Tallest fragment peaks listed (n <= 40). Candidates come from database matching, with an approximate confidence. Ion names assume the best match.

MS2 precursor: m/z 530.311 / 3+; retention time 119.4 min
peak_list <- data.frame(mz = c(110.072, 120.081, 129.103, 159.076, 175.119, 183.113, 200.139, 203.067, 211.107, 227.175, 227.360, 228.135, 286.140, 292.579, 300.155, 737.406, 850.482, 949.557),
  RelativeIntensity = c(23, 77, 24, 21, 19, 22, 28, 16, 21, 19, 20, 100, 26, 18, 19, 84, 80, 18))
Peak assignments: 110.072 immonium H, 159.076 internal-SA, 175.119 y1, 200.139 a2, 211.107 b2-NH3, 227.175 internal-LI, 228.135 b2, 286.140 internal-DAV, 300.155 internal-IDA, 737.406 y7, 850.482 y8, 949.557 y9
Candidates:
#1 LNLIDAVLSALHGPR, 90%
Chemical formula: C71H121N21O20 | Bonds covered: 5 of 14 | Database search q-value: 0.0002 | Protein match: asparaginase (ansA, Q1D1X2) | Residues: 125-139

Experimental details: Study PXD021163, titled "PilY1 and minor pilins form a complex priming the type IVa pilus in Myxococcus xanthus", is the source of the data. The sample was taken from Myxococcus xanthus DK 1622. Conditions of this sample: strain: DK1622 derivative. The protease here was trypsin. Acquired on Q Exactive.